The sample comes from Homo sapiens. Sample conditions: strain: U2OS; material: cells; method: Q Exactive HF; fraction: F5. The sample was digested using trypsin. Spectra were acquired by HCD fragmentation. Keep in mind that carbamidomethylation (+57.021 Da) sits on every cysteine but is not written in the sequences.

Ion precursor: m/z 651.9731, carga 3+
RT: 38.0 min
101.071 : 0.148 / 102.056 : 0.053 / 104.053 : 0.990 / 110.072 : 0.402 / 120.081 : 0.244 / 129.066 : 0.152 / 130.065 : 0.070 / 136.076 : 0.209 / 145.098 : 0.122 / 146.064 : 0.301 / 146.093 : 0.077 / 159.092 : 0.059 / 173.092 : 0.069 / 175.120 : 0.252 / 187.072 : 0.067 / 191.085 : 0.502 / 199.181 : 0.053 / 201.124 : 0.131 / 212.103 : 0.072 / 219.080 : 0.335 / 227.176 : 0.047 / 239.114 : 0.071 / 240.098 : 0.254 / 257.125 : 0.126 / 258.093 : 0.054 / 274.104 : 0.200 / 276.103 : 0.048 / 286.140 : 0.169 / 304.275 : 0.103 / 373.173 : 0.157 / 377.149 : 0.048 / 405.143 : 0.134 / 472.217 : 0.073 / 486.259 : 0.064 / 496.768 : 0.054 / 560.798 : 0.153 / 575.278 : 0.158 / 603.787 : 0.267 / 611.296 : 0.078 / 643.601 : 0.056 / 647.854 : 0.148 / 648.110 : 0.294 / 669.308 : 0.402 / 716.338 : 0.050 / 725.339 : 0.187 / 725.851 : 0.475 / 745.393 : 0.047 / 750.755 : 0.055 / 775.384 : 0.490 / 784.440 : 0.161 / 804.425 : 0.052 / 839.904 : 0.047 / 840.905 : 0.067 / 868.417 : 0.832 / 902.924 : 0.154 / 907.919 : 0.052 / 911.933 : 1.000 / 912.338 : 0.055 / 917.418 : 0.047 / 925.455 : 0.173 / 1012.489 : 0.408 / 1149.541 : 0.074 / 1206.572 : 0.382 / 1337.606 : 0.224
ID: MSGEVIMGHSSLNCYIR (confidence 99%)
PTMs: only the fixed ones | Chemical formula: C81H132N24O26S3 | Calculated monoisotopic mass: 1952.8907 Da | Mass error: +3.5 ppm | Bond coverage: 13 of 16 | Protein: Zinc finger protein 799 (ZNF799, Q96GE5) | Location: 107-123 | Taxon: Homo sapiens | Neutral mass: 1952.897 Da | Order taken from the database: S11-L12, C14-I16
Ions assigned:
mz,ion
175.120,y1
611.296,y4
725.339,y5
925.455,y7
1012.489,y8
1149.541,y9
575.278,y9^2
1206.572,y10
603.787,y10^2
1337.606,y11
669.308,y11^2
725.851,y12^2
775.384,y13^2
839.904,y14^2
868.417,y15^2
911.933,y16^2
219.080,b2
276.103,b3
405.143,b4
902.924,y16-H2O^2
258.093,b3-H2O
191.085,a2
377.149,a4
187.072,internal GE
201.124,internal SL
274.104,internal SGE
286.140,internal GEV
373.173,internal SGEV
102.056,Imm-E
104.053,Imm-M
110.072,Imm-H
136.076,Imm-Y